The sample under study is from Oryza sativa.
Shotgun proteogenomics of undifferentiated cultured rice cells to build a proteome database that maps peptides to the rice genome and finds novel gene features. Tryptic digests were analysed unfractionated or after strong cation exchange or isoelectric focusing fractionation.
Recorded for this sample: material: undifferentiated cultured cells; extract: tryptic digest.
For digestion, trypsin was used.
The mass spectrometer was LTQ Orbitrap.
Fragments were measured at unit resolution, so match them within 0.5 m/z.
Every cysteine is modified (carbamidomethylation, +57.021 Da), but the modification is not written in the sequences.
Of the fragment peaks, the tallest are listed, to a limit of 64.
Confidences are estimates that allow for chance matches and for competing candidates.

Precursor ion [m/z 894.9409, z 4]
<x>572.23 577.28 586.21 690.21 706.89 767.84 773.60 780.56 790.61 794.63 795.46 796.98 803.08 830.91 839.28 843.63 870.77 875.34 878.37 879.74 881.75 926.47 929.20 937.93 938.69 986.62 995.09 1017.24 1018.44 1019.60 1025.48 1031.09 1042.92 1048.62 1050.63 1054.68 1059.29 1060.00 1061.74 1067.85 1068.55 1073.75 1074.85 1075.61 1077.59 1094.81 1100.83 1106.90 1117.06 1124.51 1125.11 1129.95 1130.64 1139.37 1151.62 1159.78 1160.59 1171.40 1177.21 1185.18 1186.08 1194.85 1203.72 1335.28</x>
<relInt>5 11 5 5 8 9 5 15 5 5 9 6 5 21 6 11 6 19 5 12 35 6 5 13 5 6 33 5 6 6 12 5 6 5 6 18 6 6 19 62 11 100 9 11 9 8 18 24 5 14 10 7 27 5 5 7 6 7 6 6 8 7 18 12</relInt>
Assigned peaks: 780.56 -> y14^2, 830.91 -> y15^2, 937.93 -> y17^2, 995.09 -> y18^2, 1203.72 -> y22^2, 1054.68 -> y29^3, 1073.75 -> y30^3, 1106.90 -> y31^3, 1077.59 -> b31^3
Best match: TSAVGAELAHSFSSNENTLTFGTQHALDELTTVK
Chance of being right: 90%
Modified residues: none
Formula: C154H242N42O56
Matched intensity: 32%
Bonds covered: 9 of 33
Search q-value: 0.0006
Precursor neutral mass: 3575.734 Da
Order not fixed by the main ion series: T1-A3, A6-F12, S13-E16, T18-L19, F21-T31, T32-K34